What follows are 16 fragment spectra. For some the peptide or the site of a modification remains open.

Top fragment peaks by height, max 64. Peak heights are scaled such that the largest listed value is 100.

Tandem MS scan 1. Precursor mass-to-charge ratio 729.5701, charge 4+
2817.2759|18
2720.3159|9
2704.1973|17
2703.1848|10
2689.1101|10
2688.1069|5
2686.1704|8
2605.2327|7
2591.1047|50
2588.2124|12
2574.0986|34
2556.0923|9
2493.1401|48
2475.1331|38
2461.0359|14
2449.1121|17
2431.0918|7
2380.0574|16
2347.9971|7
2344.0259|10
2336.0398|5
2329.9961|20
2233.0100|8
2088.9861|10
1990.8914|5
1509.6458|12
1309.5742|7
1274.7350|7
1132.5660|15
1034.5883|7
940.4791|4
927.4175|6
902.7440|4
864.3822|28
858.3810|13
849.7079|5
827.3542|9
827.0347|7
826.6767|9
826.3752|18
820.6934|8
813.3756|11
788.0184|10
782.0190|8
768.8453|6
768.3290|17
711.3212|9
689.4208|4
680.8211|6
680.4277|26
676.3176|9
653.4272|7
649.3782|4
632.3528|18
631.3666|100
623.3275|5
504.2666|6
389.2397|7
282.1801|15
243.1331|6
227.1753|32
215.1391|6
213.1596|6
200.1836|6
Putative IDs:
  ILLEDQS[Phospho]KEKPETS[Phospho]TENHGDDLEK, unlikely, 30%
  ILLEDQS[Phospho]KEKPET[Phospho]STENHGDDLEK, unlikely, 25%
  ILLEDQS[Phospho]KEKPETST[Phospho]ENHGDDLEK, unlikely, 15%
  ILLEDQSKEKPET[Phospho]S[Phospho]TENHGDDLEK, unlikely, 5%
  another sequence or form, unlikely, 25%
The doubt is over which residue is modified.
What each peak is, assuming the first: 389.2397 [y3] | 504.2666 [y4] | 676.3176 [y6] | 813.3756 [y7] | 927.4175 [y8] | 2689.1101 [y22] | 227.1753 [b2] | 2591.1047 [y22-H3PO4] | 2704.1973 [y23-H3PO4] | 632.3528 [b11-H3PO4^2]

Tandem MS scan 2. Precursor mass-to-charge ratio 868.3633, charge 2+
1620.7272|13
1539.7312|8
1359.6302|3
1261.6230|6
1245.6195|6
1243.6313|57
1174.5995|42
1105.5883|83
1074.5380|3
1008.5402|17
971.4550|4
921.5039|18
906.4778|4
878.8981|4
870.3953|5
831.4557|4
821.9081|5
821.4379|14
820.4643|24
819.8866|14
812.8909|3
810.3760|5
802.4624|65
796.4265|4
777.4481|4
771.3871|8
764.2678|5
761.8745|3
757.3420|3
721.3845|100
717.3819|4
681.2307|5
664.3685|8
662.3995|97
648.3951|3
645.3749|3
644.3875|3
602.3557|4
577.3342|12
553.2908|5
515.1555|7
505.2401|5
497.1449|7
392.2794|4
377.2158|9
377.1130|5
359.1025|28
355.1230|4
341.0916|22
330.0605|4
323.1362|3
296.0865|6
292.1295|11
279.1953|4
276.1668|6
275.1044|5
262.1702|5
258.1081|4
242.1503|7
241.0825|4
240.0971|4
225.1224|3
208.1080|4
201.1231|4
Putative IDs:
  ESC[Carbamidomethyl]SS[Phospho]PSTVGSSLTTR, probable, 90%
  ESC[Carbamidomethyl]S[Phospho]SPSTVGSSLTTR, unlikely, 10%
The doubt is over which residue is modified.
Precursor error: -0.6 ppm
Residues whose order the peaks leave open: E1-C3, S4-S5, S12-L13, T15-R16
What each peak is, assuming the first: 276.1668 [y2] | 377.2158 [y3] | 577.3342 [y5] | 664.3685 [y6] | 721.3845 [y7] | 820.4643 [y8] | 921.5039 [y9] | 1008.5402 [y10] | 1105.5883 [y11] | 553.2908 [y11^2] | 1359.6302 [y13] | 377.1130 [b3] | 1174.5995 [y12-H3PO4] | 1261.6230 [y13-H3PO4] | 359.1025 [b3-H2O] | 201.1231 [int(TV)]

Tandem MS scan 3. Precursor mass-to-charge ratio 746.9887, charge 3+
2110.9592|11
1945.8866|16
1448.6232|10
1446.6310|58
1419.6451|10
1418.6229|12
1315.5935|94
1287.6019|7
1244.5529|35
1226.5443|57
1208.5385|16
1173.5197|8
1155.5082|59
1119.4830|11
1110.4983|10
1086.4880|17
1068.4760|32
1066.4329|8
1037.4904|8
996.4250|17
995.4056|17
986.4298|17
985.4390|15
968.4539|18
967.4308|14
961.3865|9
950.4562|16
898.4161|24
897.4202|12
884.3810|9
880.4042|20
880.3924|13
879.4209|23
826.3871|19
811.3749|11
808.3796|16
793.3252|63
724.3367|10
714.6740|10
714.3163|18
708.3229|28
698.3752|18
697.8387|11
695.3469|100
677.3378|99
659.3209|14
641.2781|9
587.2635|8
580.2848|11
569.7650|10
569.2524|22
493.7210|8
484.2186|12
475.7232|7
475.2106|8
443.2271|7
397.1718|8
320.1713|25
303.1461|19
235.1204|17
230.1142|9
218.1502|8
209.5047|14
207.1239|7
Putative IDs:
  YRPGYSSSSTSAAMPHS[Phospho]SSAK, unlikely, 35%
  YRPGYSSSSTSAAMPHSSS[Phospho]AK, unlikely, 35%
  YRPGYSSSSTSAAMPHSS[Phospho]SAK, unlikely, 30%
The doubt is over which residue is modified.
What each peak is, assuming the first: 218.1502 [y2] | 793.3252 [y7] | 995.4056 [y9] | 1066.4329 [y10] | 320.1713 [b2] | 724.3367 [b6] | 811.3749 [b7] | 898.4161 [b8] | 985.4390 [b9] | 1086.4880 [b10] | 1173.5197 [b11] | 587.2635 [b11^2] | 1244.5529 [b12] | 1315.5935 [b13] | 1446.6310 [b14] | 695.3469 [y7-H3PO4] | 826.3871 [y8-H3PO4] | 897.4202 [y9-H3PO4] | 968.4539 [y10-H3PO4] | 303.1461 [b2-NH3] | 880.3924 [b8-H2O] | 967.4308 [b9-H2O] | 484.2186 [b9-H2O^2] | 1068.4760 [b10-H2O] | 1155.5082 [b11-H2O] | 1226.5443 [b12-H2O] | 1287.6019 [a13] | 207.1239 [int(PH-CO)] | 230.1142 [int(SAA)] | 235.1204 [int(PH)]

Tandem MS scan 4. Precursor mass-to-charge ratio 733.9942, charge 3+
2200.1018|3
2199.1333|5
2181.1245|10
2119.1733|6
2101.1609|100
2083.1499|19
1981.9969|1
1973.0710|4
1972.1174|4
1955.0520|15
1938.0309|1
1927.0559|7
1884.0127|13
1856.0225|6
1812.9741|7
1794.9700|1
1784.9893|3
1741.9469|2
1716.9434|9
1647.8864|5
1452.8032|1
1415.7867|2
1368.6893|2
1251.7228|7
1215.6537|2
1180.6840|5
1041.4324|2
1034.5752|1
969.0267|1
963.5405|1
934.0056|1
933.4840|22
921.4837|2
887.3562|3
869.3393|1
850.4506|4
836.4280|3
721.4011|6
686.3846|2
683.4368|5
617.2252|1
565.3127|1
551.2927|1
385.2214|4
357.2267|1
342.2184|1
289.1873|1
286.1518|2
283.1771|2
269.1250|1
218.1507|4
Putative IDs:
  [Gln->pyro-Glu]-QDGES[Phospho]YKNPGKPDGVNYIR, probable, 90%
Precursor error: -1.2 ppm
Residues whose order the peaks leave open: Q1-N8, P9-K11, G14-V15, N16-R19
What each peak is: 565.3127 [y4] | 721.4011 [y6] | 836.4280 [y7] | 933.4840 [y8] | 1215.6537 [y11] | 551.2927 [y10-NH3^2] | 887.3562 [b8-H3PO4] | 1041.4324 [b10-H3PO4]

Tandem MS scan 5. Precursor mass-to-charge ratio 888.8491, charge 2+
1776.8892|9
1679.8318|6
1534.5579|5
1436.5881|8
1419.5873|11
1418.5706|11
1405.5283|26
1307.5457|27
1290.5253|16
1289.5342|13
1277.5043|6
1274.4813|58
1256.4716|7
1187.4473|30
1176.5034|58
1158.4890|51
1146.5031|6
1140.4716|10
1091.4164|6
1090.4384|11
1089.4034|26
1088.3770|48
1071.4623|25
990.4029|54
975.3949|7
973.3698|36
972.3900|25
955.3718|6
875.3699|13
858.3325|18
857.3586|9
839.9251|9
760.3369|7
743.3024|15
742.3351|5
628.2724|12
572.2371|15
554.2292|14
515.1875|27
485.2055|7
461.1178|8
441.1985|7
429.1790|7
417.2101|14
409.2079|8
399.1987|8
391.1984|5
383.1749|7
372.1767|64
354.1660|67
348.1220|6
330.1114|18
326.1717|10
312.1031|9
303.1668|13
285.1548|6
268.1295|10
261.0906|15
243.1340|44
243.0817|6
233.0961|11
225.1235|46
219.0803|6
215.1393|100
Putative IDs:
  EIEMSVDDDDINSS[Phospho]K, likely, 80%
  EIEMSVDDDDINS[Phospho]SK, unlikely, 15%
The doubt is over which residue is modified.
What each peak is, assuming the first: 515.1875 [y4] | 628.2724 [y5] | 743.3024 [y6] | 858.3325 [y7] | 973.3698 [y8] | 1088.3770 [y9] | 1187.4473 [y10] | 1274.4813 [y11] | 1405.5283 [y12] | 1534.5579 [y13] | 243.1340 [b2] | 372.1767 [b3] | 303.1668 [y3-H3PO4] | 417.2101 [y4-H3PO4] | 760.3369 [y7-H3PO4] | 875.3699 [y8-H3PO4] | 990.4029 [y9-H3PO4] | 1176.5034 [y11-H3PO4] | 1256.4716 [y11-H2O] | 1307.5457 [y12-H3PO4] | 1436.5881 [y13-H3PO4] | 225.1235 [b2-H2O] | 354.1660 [b3-H2O] | 485.2055 [b4-H2O] | 572.2371 [b5-H2O] | 215.1393 [a2] | 219.0803 [int(MS)] | 233.0961 [int(EM-CO)] | 243.0817 [int(EM-H2O)] | 261.0906 [int(EM)] | 330.1114 [int(EMS-H2O)] | 348.1220 [int(EMS)] | 461.1178 [int(DDDD)]

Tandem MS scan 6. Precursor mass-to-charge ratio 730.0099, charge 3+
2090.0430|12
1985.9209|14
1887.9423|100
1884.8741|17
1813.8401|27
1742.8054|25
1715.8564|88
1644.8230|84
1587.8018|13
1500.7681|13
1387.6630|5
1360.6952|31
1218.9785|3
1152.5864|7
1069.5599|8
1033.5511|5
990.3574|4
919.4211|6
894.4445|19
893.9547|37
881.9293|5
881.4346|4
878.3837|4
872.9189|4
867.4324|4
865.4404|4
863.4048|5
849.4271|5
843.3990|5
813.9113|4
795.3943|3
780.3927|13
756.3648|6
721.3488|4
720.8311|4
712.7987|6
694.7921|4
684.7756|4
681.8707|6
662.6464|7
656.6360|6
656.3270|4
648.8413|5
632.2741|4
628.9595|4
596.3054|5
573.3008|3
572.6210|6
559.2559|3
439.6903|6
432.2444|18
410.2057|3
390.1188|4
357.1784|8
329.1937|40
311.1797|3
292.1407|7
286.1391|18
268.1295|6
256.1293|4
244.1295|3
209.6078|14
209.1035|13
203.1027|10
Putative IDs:
  TTTAAGSSHSRPGVPVEGS[Phospho]PGR, probable, 90%
Precursor error: +0.4 ppm
Residues whose order the peaks leave open: H9-V14, P15-S19, P20-R22
What each peak is: 329.1937 [y3] | 878.3837 [y8] | 439.6903 [y8^2] | 756.3648 [y14^2] | 843.3990 [y16^2] | 1742.8054 [y17] | 1813.8401 [y18] | 1884.8741 [y19] | 628.9595 [y19^3] | 1985.9209 [y20] | 662.6464 [y20^3] | 203.1027 [b2] | 780.3927 [y8-H3PO4] | 1033.5511 [y11-H3PO4] | 1500.7681 [y15-H3PO4] | 1587.8018 [y16-H3PO4] | 1644.8230 [y17-H3PO4] | 1715.8564 [y18-H3PO4] | 893.9547 [y19-H3PO4^2] | 1887.9423 [y20-H3PO4] | 286.1391 [b3-H2O] | 357.1784 [b4-H2O] | 881.4346 [b19-H3PO4^2] | 244.1295 [int(TAA)] | 881.9293 [b19-H3PO4^2 13C]

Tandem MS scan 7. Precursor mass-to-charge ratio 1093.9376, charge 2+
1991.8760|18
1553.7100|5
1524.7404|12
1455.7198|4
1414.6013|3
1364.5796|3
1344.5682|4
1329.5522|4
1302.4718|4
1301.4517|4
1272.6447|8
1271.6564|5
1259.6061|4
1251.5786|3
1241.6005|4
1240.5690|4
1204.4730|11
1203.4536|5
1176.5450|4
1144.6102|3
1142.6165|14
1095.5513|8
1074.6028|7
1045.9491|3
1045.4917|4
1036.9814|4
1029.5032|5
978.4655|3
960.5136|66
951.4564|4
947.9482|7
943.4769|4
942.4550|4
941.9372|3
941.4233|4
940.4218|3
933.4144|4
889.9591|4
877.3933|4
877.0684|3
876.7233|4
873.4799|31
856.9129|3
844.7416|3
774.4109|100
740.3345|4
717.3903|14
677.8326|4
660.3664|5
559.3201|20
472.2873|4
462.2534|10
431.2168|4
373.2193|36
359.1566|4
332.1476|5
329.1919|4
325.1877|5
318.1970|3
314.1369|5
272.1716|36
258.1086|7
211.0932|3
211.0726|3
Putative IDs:
  TSS[Phospho]TC[Carbamidomethyl]SNES[Phospho]LSVGGTSVTPR, unlikely, 30%
  TS[Phospho]STC[Carbamidomethyl]SNES[Phospho]LSVGGTSVTPR, unlikely, 30%
  TSST[Phospho]C[Carbamidomethyl]SNES[Phospho]LSVGGTSVTPR, unlikely, 15%
  T[Phospho]SSTC[Carbamidomethyl]SNES[Phospho]LSVGGTSVTPR, unlikely, 15%
The doubt is over which residue is modified.
What each peak is, assuming the first: 272.1716 [y2] | 373.2193 [y3] | 472.2873 [y4] | 559.3201 [y5] | 660.3664 [y6] | 717.3903 [y7] | 774.4109 [y8] | 873.4799 [y9] | 960.5136 [y10] | 943.4769 [y10-NH3] | 1142.6165 [y12-H3PO4] | 1271.6564 [y13-H3PO4] | 258.1086 [b3-H3PO4] | 359.1566 [b4-H3PO4]

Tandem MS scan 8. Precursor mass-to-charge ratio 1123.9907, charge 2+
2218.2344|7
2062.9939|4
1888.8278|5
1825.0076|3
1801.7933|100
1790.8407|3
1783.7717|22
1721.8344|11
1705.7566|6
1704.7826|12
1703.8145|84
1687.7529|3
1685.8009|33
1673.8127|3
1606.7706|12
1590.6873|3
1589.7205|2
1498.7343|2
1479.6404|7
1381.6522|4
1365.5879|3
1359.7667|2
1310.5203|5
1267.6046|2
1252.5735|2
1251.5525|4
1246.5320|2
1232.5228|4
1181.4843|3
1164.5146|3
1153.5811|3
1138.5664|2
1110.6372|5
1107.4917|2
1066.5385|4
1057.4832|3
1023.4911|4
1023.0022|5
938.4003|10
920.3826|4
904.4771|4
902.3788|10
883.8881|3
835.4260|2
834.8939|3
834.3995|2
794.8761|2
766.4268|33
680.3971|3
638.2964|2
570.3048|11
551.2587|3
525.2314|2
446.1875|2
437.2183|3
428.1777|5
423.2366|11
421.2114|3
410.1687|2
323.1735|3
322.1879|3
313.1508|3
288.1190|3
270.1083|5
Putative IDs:
  GTEASPPQNNSGSSS[Phospho]PVFTFR, likely, 80%
  GTEASPPQNNSGSS[Phospho]SPVFTFR, unlikely, 10%
  GTEASPPQNNSGS[Phospho]SSPVFTFR, unlikely, 10%
The doubt is over which residue is modified.
What each peak is, assuming the first: 322.1879 [y2] | 423.2366 [y3] | 570.3048 [y4] | 766.4268 [y6] | 1107.4917 [y9] | 1164.5146 [y10] | 1251.5525 [y11] | 1365.5879 [y12] | 1479.6404 [y13] | 1801.7933 [y16] | 1888.8278 [y17] | 288.1190 [b3] | 446.1875 [b5] | 1066.5385 [y10-H3PO4] | 1267.6046 [y12-H3PO4] | 1381.6522 [y13-H3PO4] | 1606.7706 [y15-H3PO4] | 1703.8145 [y16-H3PO4] | 1783.7717 [y16-H2O] | 1790.8407 [y17-H3PO4] | 270.1083 [b3-H2O] | 428.1777 [b5-H2O] | 525.2314 [b6-H2O] | 323.1735 [int(PPQ)] | 437.2183 [int(PPQN)] | 551.2587 [int(PPQNN)]

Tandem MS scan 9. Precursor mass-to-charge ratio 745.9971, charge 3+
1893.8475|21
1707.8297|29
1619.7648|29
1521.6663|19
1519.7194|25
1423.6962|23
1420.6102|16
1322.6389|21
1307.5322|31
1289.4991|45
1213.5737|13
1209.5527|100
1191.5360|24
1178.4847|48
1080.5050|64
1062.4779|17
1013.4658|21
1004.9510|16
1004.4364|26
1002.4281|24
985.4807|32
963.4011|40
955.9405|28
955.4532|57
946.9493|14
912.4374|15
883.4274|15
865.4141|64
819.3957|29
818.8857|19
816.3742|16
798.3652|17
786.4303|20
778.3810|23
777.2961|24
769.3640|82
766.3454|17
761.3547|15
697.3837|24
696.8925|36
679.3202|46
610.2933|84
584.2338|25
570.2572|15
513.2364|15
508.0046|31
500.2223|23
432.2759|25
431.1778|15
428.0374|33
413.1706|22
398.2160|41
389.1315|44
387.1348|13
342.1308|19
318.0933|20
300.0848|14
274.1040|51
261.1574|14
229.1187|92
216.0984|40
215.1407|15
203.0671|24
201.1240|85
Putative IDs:
  LDSDAVNTIESQSVS[Phospho]PDHNK, confident, 99%
Precursor error: +0.1 ppm
Residues whose order the peaks leave open: L1-D2, S3-D4, A5-N7, S11-Q12, S13-V14, N19-K20
What each peak is: 261.1574 [y2] | 398.2160 [y3] | 513.2364 [y4] | 610.2933 [y5] | 777.2961 [y6] | 963.4011 [y8] | 1178.4847 [y10] | 1307.5322 [y11] | 1420.6102 [y12] | 1521.6663 [y13] | 1004.4364 [y18^2] | 229.1187 [b2] | 431.1778 [b4] | 816.3742 [b8] | 679.3202 [y6-H3PO4] | 778.3810 [y7-H3PO4] | 865.4141 [y8-H3PO4] | 1080.5050 [y10-H3PO4] | 1209.5527 [y11-H3PO4] | 1289.4991 [y11-H2O] | 1322.6389 [y12-H3PO4] | 1423.6962 [y13-H3PO4] | 769.3640 [y14-H3PO4^2] | 1707.8297 [y16-H3PO4] | 955.4532 [y18-H3PO4^2] | 413.1706 [b4-H2O] | 798.3652 [b8-H2O] | 912.4374 [b9-NH3] | 201.1240 [a2] | 203.0671 [int(DS)] | 215.1407 [int(TI)] | 216.0984 [int(NT)] | 274.1040 [int(SDA)] | 300.0848 [int(DSD-H2O)] | 318.0933 [int(DSD)] | 389.1315 [int(DSDA)]

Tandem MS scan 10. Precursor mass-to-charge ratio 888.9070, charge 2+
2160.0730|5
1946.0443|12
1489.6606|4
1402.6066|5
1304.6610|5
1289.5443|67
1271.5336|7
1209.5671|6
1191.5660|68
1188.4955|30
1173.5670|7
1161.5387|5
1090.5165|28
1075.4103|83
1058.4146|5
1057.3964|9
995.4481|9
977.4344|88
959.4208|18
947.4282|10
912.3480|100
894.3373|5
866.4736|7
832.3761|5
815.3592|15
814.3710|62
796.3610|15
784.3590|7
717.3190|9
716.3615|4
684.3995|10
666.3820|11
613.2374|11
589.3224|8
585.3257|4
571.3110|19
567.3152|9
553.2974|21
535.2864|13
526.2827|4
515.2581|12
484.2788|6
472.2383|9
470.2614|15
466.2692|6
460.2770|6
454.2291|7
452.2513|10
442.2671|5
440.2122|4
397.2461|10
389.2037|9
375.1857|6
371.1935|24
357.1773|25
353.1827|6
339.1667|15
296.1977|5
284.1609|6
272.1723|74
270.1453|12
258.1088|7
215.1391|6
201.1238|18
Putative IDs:
  VTSSITIYPSDSSS[Phospho]PR, probable, 90%
  VTSSITIYPSDS[Phospho]SSPR, unlikely, 5%
The doubt is over which residue is modified.
Precursor error: +0.9 ppm
Residues whose order the peaks leave open: V1-T2, P9-D11, S12-S14, P15-R16
What each peak is, assuming the first: 272.1723 [y2] | 613.2374 [y5] | 912.3480 [y8] | 1075.4103 [y9] | 1188.4955 [y10] | 1289.5443 [y11] | 1489.6606 [y13] | 201.1238 [b2] | 375.1857 [b4] | 589.3224 [b6] | 515.2581 [y5-H3PO4] | 717.3190 [y7-H3PO4] | 814.3710 [y8-H3PO4] | 894.3373 [y8-H2O] | 977.4344 [y9-H3PO4] | 1057.3964 [y9-H2O] | 1090.5165 [y10-H3PO4] | 1191.5660 [y11-H3PO4] | 1271.5336 [y11-H2O] | 1304.6610 [y12-H3PO4] | 270.1453 [b3-H2O] | 357.1773 [b4-H2O] | 470.2614 [b5-H2O] | 571.3110 [b6-H2O] | 684.3995 [b7-H2O] | 215.1391 [int(IT)] | 389.2037 [int(TSSI)]

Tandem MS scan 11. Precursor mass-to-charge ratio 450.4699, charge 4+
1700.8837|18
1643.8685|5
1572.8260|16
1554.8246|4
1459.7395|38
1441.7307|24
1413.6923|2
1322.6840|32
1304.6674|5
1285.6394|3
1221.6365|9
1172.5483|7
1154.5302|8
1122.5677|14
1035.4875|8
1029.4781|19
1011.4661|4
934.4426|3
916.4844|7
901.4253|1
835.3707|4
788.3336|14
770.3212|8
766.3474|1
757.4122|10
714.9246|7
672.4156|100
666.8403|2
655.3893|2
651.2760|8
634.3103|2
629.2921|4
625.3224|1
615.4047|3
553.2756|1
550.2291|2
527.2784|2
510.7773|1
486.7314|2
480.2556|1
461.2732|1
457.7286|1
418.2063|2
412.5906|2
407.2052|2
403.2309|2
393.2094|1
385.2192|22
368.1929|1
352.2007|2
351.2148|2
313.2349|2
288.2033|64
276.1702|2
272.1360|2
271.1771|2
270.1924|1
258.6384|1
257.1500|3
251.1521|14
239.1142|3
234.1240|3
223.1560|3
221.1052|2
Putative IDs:
  GALHTVS[Phospho]HEDIRDIR, confident, 98%
Precursor error: -1.0 ppm
Residues whose order the peaks leave open: G1-T5, V6-S7, E9-D10, I11-R12, I14-R15
What each peak is: 288.2033 [y2] | 403.2309 [y3] | 672.4156 [y5] | 916.4844 [y7] | 527.2784 [y8^2] | 480.2556 [b5] | 270.1924 [y2-H2O] | 271.1771 [y2-NH3] | 385.2192 [y3-H2O] | 655.3893 [y5-NH3] | 1122.5677 [y9-H3PO4] | 1221.6365 [y10-H3PO4] | 1322.6840 [y11-H3PO4] | 1459.7395 [y12-H3PO4] | 1572.8260 [y13-H3PO4] | 1643.8685 [y14-H3PO4] | 393.2094 [b8-H3PO4^2] | 457.7286 [b9-H3PO4^2] | 1029.4781 [b10-H3PO4] | 1413.6923 [b13-H3PO4] | 221.1052 [int(HT-H2O)] | 223.1560 [int(LH-CO)] | 239.1142 [int(HT)] | 251.1521 [int(LH)] | 272.1360 [int(RD)] | 352.2007 [int(LHT)]

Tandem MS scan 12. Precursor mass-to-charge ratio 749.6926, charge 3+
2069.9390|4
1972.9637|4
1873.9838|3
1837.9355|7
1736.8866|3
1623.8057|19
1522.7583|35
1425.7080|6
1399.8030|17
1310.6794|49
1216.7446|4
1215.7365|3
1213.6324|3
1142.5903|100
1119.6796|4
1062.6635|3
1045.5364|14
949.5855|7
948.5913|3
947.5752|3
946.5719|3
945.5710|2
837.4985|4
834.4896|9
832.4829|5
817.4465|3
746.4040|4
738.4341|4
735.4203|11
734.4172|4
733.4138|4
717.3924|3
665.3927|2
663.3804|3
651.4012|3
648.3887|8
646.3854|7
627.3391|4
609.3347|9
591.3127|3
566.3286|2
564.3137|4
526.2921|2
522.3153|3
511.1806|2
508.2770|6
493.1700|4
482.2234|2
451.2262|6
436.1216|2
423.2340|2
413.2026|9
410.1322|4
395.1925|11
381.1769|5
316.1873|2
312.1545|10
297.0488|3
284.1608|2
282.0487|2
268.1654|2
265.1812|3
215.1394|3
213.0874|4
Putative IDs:
  S[Phospho]ELTLTPDPAPPMAHSPLHR, confident, 99%
Precursor error: +0.2 ppm
Residues whose order the peaks leave open: S1-E2, P12-M13, H15-S16, P17-R20
What each peak is: 522.3153 [y4] | 746.4040 [y6] | 817.4465 [y7] | 1045.5364 [y9] | 1142.5903 [y10] | 1213.6324 [y11] | 1310.6794 [y12] | 1425.7080 [y13] | 1522.7583 [y14] | 1623.8057 [y15] | 1736.8866 [y16] | 1837.9355 [y17] | 297.0488 [b2] | 410.1322 [b3] | 511.1806 [b4] | 312.1545 [b3-H3PO4] | 413.2026 [b4-H3PO4] | 493.1700 [b4-H2O] | 526.2921 [b5-H3PO4] | 627.3391 [b6-H3PO4] | 213.0874 [int(PD)] | 215.1394 [int(LT)] | 316.1873 [int(TLT)] | 381.1769 [int(PDPA)]

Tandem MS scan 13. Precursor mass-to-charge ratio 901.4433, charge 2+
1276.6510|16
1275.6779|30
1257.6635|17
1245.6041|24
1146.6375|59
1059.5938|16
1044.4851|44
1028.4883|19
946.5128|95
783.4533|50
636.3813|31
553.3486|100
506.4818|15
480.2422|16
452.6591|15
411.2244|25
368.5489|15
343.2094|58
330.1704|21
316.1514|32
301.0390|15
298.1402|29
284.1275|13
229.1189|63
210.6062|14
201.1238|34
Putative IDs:
  VESLESLYFT[Phospho]PIPAR, confident, 99%
Precursor error: +1.2 ppm
Residues whose order the peaks leave open: V1-E2, L4-L7, Y8-T10, P11-I12, P13-R15
What each peak is: 343.2094 [y3] | 553.3486 [y5] | 1044.4851 [y8] | 229.1189 [b2] | 316.1514 [b3] | 636.3813 [y6-H3PO4] | 783.4533 [y7-H3PO4] | 946.5128 [y8-H3PO4] | 1059.5938 [y9-H3PO4] | 1146.6375 [y10-H3PO4] | 1275.6779 [y11-H3PO4] | 298.1402 [b3-H2O] | 411.2244 [b4-H2O] | 201.1238 [a2]

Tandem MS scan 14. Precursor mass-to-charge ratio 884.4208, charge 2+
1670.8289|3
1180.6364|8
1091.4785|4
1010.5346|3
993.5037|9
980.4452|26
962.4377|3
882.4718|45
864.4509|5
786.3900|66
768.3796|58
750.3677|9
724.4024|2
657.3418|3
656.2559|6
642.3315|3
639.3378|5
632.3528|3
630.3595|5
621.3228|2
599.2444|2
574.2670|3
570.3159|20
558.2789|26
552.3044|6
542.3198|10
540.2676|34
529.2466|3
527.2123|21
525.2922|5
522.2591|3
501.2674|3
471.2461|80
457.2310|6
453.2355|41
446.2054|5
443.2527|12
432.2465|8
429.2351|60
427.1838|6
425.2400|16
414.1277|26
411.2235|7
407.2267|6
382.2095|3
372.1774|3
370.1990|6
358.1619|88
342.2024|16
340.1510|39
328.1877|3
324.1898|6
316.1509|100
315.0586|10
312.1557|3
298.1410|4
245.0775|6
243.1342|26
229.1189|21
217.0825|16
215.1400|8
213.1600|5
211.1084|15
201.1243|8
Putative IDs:
  TLAGM[Oxidation]GLQPGNIS[Phospho]PTSK, probable, 90%
Precursor error: -0.2 ppm
Residues whose order the peaks leave open: T1-L2, A3-Q8, P9-I12, P14-K17
What each peak is: 432.2465 [y4] | 599.2444 [y5] | 980.4452 [y9] | 215.1400 [b2] | 501.2674 [y5-H3PO4] | 882.4718 [y9-H3PO4] | 962.4377 [y9-H2O] | 1010.5346 [y10-H3PO4] | 1091.4785 [y10-NH3] | 1180.6364 [y12-H3PO4] | 529.2466 [b6-H2O] | 642.3315 [b7-H2O] | 724.4024 [b8-CH4SO]

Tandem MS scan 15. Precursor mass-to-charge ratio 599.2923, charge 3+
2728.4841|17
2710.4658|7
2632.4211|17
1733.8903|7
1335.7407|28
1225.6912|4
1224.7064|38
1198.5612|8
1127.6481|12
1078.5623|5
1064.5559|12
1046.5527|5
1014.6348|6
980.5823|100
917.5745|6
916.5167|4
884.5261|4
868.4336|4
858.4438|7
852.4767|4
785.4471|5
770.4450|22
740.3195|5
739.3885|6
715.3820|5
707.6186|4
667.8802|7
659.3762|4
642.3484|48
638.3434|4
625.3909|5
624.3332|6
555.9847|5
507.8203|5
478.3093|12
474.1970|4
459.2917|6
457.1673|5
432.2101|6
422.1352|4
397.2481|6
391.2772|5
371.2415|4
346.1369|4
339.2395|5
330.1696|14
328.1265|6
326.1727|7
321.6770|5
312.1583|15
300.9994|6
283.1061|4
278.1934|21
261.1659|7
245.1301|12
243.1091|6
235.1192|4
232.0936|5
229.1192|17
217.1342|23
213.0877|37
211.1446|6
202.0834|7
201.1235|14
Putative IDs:
  SGSNQPFPIKPLSES[Phospho]K, possible, 50%
  SGSNQPFPIKPLS[Phospho]ESK, possible, 45%
The doubt is over which residue is modified.
What each peak is, assuming the first: 740.3195 [y6] | 1078.5623 [y9] | 232.0936 [b3] | 346.1369 [b4] | 474.1970 [b5] | 432.2101 [y4-H3PO4] | 642.3484 [y6-H3PO4] | 321.6770 [y6-H3PO4^2] | 770.4450 [y7-H3PO4] | 980.5823 [y9-H3PO4] | 1127.6481 [y10-H3PO4] | 1224.7064 [y11-H3PO4] | 328.1265 [b4-H2O] | 457.1673 [b5-NH3] | 312.1583 [int(LSE-H2O)] | 330.1696 [int(LSE)] | 339.2395 [int(PIK)]

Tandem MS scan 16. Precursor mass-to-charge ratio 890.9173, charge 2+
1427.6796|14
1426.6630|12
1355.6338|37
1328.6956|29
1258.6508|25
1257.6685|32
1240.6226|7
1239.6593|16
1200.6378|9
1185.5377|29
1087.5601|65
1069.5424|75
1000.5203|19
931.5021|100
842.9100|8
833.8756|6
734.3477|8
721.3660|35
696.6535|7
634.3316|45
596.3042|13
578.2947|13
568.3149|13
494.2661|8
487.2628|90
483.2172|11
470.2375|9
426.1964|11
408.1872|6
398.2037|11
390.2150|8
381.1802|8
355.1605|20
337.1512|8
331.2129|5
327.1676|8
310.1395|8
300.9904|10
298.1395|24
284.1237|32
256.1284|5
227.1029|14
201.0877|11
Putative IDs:
  GPEAAGLSS[Phospho]PLSFPSQR, confident, 98%
Precursor error: +0.4 ppm
Residues whose order the peaks leave open: G1-E3, S8-S9, P10-L11, S15-R17
What each peak is: 390.2150 [y3] | 487.2628 [y4] | 634.3316 [y5] | 721.3660 [y6] | 931.5021 [y8] | 1185.5377 [y10] | 1355.6338 [y12] | 1426.6630 [y13] | 284.1237 [b3] | 355.1605 [b4] | 426.1964 [b5] | 483.2172 [b6] | 596.3042 [b7] | 470.2375 [y4-NH3] | 1000.5203 [y9-H3PO4] | 1087.5601 [y10-H3PO4] | 1200.6378 [y11-H3PO4] | 1257.6685 [y12-H3PO4] | 1328.6956 [y13-H3PO4] | 337.1512 [b4-H2O] | 408.1872 [b5-H2O] | 578.2947 [b7-H2O] | 256.1284 [a3] | 327.1676 [a4] | 398.2037 [a5] | 201.0877 [int(EA)] | 227.1029 [int(PE)] | 298.1395 [int(PEA)]

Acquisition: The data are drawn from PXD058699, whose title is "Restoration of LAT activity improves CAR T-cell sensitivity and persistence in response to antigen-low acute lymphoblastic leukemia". The biological source of the sample is Homo sapiens. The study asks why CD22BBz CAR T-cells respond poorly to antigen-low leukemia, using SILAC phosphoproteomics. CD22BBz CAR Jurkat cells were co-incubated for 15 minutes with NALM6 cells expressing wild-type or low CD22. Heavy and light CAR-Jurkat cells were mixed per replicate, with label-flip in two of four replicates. Proteins were cut into peptides with trypsin. Spectra were acquired on Q Exactive HF-X. Fragment peaks have been charge-reduced to 1+ wherever their charge could be determined.